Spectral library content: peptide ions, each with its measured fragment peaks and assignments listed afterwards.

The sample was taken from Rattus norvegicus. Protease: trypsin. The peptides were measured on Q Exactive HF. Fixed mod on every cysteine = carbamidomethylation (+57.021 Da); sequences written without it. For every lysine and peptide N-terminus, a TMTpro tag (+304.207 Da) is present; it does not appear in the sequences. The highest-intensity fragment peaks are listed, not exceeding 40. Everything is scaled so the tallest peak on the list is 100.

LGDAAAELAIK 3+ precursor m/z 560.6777
m_z:110.071 | rel_int:3
m_z:120.081 | rel_int:3
m_z:136.076 | rel_int:21
m_z:143.082 | rel_int:3 | label:internal AA
m_z:157.134 | rel_int:6
m_z:199.108 | rel_int:3
m_z:201.087 | rel_int:14 | label:internal AE
m_z:215.139 | rel_int:3
m_z:227.103 | rel_int:5
m_z:230.170 | rel_int:5
m_z:233.180 | rel_int:3
m_z:305.214 | rel_int:6 | label:tag ion
m_z:356.146 | rel_int:7
m_z:388.288 | rel_int:3
m_z:392.246 | rel_int:7
m_z:418.299 | rel_int:7 | label:b1
m_z:450.317 | rel_int:4
m_z:451.320 | rel_int:68 | label:y1
m_z:489.336 | rel_int:3
m_z:511.320 | rel_int:4
m_z:539.315 | rel_int:17
m_z:552.368 | rel_int:17
m_z:564.404 | rel_int:54 | label:y2
m_z:590.347 | rel_int:26 | label:b3
m_z:635.441 | rel_int:38 | label:y3
m_z:661.384 | rel_int:67 | label:b4
m_z:665.452 | rel_int:5
m_z:674.384 | rel_int:6
m_z:702.378 | rel_int:20
m_z:704.426 | rel_int:4 | label:a5
m_z:731.420 | rel_int:3
m_z:732.421 | rel_int:100 | label:b5
m_z:748.525 | rel_int:8 | label:y4
m_z:803.458 | rel_int:57 | label:b6
m_z:904.506 | rel_int:5 | label:a7
m_z:928.474 | rel_int:3
m_z:932.501 | rel_int:77 | label:b7
m_z:1045.585 | rel_int:3 | label:b8
m_z:1057.516 | rel_int:6
m_z:1116.623 | rel_int:2 | label:b9
Confidence: 99%

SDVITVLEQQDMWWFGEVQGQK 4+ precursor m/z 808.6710
m_z:120.081 | rel_int:26 | label:Imm-F
m_z:159.092 | rel_int:29 | label:Imm-W
m_z:240.098 | rel_int:8
m_z:305.215 | rel_int:5 | label:tag ion
m_z:334.140 | rel_int:8 | label:internal FGE
m_z:355.124 | rel_int:7
m_z:372.151 | rel_int:6 | label:internal QQD
m_z:451.320 | rel_int:45 | label:y1
m_z:483.184 | rel_int:6
m_z:507.274 | rel_int:19 | label:b2
m_z:562.352 | rel_int:10 | label:y2-NH3
m_z:579.380 | rel_int:15 | label:y2
m_z:604.364 | rel_int:7
m_z:606.342 | rel_int:52 | label:b3
m_z:614.278 | rel_int:6
m_z:636.400 | rel_int:77 | label:y3
m_z:719.427 | rel_int:50 | label:b4
m_z:746.449 | rel_int:13 | label:y4-H2O
m_z:747.433 | rel_int:21 | label:y4-NH3
m_z:751.432 | rel_int:15
m_z:764.459 | rel_int:40 | label:y4
m_z:802.463 | rel_int:100 | label:b5-H2O
m_z:820.474 | rel_int:68 | label:b5
m_z:863.528 | rel_int:16 | label:y5
m_z:898.500 | rel_int:7
m_z:901.532 | rel_int:62 | label:b6-H2O
m_z:919.542 | rel_int:53 | label:b6
m_z:1032.630 | rel_int:37 | label:b7
m_z:1049.592 | rel_int:24 | label:y7
m_z:1083.582 | rel_int:6
m_z:1161.670 | rel_int:27 | label:b8
m_z:1196.660 | rel_int:19 | label:y8
m_z:1289.729 | rel_int:6 | label:b9
m_z:1382.740 | rel_int:10 | label:y9
m_z:1532.814 | rel_int:12 | label:b11
m_z:1836.907 | rel_int:6
m_z:1850.935 | rel_int:15
m_z:1907.956 | rel_int:8
m_z:2050.996 | rel_int:11
m_z:2207.093 | rel_int:10
Confidence: 99%

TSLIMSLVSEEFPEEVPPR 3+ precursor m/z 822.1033
m_z:120.081 | rel_int:9 | label:Imm-F
m_z:175.119 | rel_int:14 | label:y1
m_z:199.108 | rel_int:5 | label:internal PE-CO
m_z:201.069 | rel_int:9
m_z:217.082 | rel_int:7 | label:internal SE
m_z:227.103 | rel_int:11 | label:internal PE
m_z:314.153 | rel_int:8
m_z:346.125 | rel_int:6 | label:internal SEE
m_z:351.214 | rel_int:4 | label:y3-H2O
m_z:352.198 | rel_int:14 | label:y3-NH3
m_z:356.146 | rel_int:15 | label:internal PEE
m_z:369.225 | rel_int:59 | label:y3
m_z:455.214 | rel_int:6 | label:internal PEEV
m_z:468.293 | rel_int:13 | label:y4
m_z:493.294 | rel_int:7 | label:b2
m_z:578.383 | rel_int:4 | label:a3
m_z:597.336 | rel_int:8 | label:y5
m_z:606.378 | rel_int:60 | label:b3
m_z:719.462 | rel_int:100 | label:b4
m_z:726.378 | rel_int:7 | label:y6
m_z:788.484 | rel_int:6
m_z:850.503 | rel_int:40 | label:b5
m_z:909.540 | rel_int:4 | label:a6
m_z:919.524 | rel_int:91 | label:b6-H2O
m_z:937.535 | rel_int:57 | label:b6
m_z:970.499 | rel_int:44 | label:y8
m_z:1032.609 | rel_int:38 | label:b7-H2O
m_z:1050.619 | rel_int:21 | label:b7
m_z:1081.532 | rel_int:4 | label:y9-H2O
m_z:1099.542 | rel_int:27 | label:y9
m_z:1142.662 | rel_int:5
m_z:1149.688 | rel_int:19 | label:b8
m_z:1228.586 | rel_int:18 | label:y10
m_z:1236.720 | rel_int:6 | label:b9
m_z:1315.617 | rel_int:59 | label:y11
m_z:1404.747 | rel_int:4
m_z:1414.686 | rel_int:20 | label:y12
m_z:1494.805 | rel_int:6 | label:b11
m_z:1680.857 | rel_int:11
m_z:1793.941 | rel_int:5
Confidence: 99%

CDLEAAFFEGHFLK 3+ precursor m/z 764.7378
m_z:110.071 | rel_int:55 | label:Imm-H
m_z:120.081 | rel_int:48 | label:Imm-F
m_z:136.076 | rel_int:49
m_z:230.170 | rel_int:9
m_z:305.215 | rel_int:10 | label:tag ion
m_z:451.320 | rel_int:45 | label:y1
m_z:533.326 | rel_int:12
m_z:564.404 | rel_int:49 | label:y2
m_z:580.272 | rel_int:21 | label:b2
m_z:646.410 | rel_int:17
m_z:693.357 | rel_int:19 | label:b3
m_z:711.473 | rel_int:50 | label:y3
m_z:760.453 | rel_int:100
m_z:822.399 | rel_int:45 | label:b4
m_z:848.532 | rel_int:20 | label:y4
m_z:873.393 | rel_int:13
m_z:891.493 | rel_int:15
m_z:892.495 | rel_int:56
m_z:893.435 | rel_int:43 | label:b5
m_z:905.553 | rel_int:20 | label:y5
m_z:964.472 | rel_int:62 | label:b6
m_z:986.477 | rel_int:11
m_z:1034.597 | rel_int:11 | label:y6
m_z:1055.558 | rel_int:33
m_z:1057.514 | rel_int:13
m_z:1111.542 | rel_int:33 | label:b7
m_z:1128.586 | rel_int:9
m_z:1181.664 | rel_int:12 | label:y7
m_z:1258.610 | rel_int:10 | label:b8
m_z:1328.733 | rel_int:10 | label:y8
m_z:1387.651 | rel_int:11 | label:b9
m_z:1444.675 | rel_int:18 | label:b10
m_z:1553.737 | rel_int:17 | label:a11
m_z:1581.733 | rel_int:14 | label:b11
m_z:2132.065 | rel_int:29
m_z:2136.076 | rel_int:18
m_z:2292.197 | rel_int:31 | label:precursor
m_z:2734.431 | rel_int:11
m_z:2741.447 | rel_int:10
m_z:2898.576 | rel_int:14
Confidence: 99%